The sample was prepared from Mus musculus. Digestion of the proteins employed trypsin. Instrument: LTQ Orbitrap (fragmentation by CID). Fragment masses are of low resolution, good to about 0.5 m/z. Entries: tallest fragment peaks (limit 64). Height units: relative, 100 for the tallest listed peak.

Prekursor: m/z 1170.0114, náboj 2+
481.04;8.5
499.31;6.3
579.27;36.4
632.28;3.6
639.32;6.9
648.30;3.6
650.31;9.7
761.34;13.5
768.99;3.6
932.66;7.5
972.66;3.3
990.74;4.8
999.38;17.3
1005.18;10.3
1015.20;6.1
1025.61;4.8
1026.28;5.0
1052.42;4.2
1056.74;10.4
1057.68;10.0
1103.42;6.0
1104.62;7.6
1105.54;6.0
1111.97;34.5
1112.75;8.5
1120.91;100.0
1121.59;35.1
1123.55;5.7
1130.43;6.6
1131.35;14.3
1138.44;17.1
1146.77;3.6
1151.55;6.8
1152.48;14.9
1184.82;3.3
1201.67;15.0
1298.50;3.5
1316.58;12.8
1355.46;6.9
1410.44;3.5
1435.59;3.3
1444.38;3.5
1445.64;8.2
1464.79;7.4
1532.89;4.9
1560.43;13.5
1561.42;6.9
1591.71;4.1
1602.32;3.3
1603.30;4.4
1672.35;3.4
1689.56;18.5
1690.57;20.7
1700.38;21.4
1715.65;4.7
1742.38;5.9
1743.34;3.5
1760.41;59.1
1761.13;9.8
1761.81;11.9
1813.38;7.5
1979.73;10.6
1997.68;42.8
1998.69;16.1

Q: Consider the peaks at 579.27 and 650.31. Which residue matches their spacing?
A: With a residue mass of 71.04, alanine (A) matches the gap of 71.04.

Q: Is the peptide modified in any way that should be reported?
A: Yes, it has carbamidomethylation on C8 and phosphorylation on T19.

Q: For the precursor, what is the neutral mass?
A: First m/z − 1.00728, then × 2: 2338.008 Da.

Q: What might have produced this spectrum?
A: KVAQVLSC(+57.02)EGEDEDEAPGT(+79.97)PK
Match probability: 0.99

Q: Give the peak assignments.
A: p-98^2 at 1120.91; b16 at 1760.41; b19-98 at 1997.68; y5 at 579.27; y15 at 1700.38; b15 13C at 1690.57; b15 at 1689.56; b19-98^2 at 999.38; y10 at 1138.44; b19-98 13C at 1998.69; b11 at 1201.67; b14 at 1560.43; y7-18 at 761.34; b12 at 1316.58; y19^2 at 1056.74; y6 at 650.31; y5-98 at 481.04; b13 at 1445.64; b6 at 639.32; b14 13C at 1561.42; y13-98 at 1355.46; y16-98 at 1715.65; y6-18 at 632.28; b12-18 at 1298.50; y13-18 at 1435.59

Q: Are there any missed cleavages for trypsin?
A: Cleavage was missed after K1, for a total of 1.

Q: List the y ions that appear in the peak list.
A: y5, y6, y10, y15 and y19.

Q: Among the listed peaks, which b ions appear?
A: b6, b11, b12, b13, b14, b15 and b16.

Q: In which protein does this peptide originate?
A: DNA ligase 1 (Lig1, P37913), residues 59 to 79.